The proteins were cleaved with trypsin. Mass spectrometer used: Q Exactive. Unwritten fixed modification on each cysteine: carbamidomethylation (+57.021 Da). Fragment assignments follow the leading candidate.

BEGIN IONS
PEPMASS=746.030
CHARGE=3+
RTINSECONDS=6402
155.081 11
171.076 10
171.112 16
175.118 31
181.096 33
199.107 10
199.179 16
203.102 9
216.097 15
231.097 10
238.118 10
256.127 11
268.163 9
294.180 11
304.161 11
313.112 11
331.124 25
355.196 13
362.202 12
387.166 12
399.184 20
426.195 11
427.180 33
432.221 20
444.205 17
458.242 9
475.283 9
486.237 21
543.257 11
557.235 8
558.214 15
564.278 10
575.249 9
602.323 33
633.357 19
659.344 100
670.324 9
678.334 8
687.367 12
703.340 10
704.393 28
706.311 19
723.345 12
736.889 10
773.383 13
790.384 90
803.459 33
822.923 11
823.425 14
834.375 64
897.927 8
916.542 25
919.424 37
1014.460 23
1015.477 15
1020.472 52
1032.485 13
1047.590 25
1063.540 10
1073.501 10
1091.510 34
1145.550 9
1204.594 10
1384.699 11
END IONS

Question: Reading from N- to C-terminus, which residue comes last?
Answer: Arginine, R.

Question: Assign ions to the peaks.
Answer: 175.118 -> y1 +R; 304.161 -> y2 +E; 432.221 -> y3 +Q; 602.323 -> y5 +GL; 659.344 -> y6 +G; 790.384 -> y7 +M; 919.424 -> y8 +E; 1020.472 -> y9 +T; 1091.510 -> y10 +A; 1204.594 -> y11 +L; 387.166 -> b4; 486.237 -> b5 +V; 543.257 -> b6 +G; 706.311 -> b7 +Y; 834.375 -> b8 +Q; 1032.485 -> b10 +PT; 1145.550 -> b11 +L; 1073.501 -> y10-H2O; 1014.460 -> b10-H2O; 458.242 -> a5; 171.112 -> internal-AV; 181.096 -> internal-PT-H2O; 199.107 -> internal-PT; 203.102 -> internal-TE-CO; 231.097 -> internal-TE; 238.118 -> internal-PSA-H2O; 256.127 -> internal-PSA; 355.196 -> internal-PSAV

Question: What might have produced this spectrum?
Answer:
1. MPSAVGYQPTLATEMGGLQER (99%)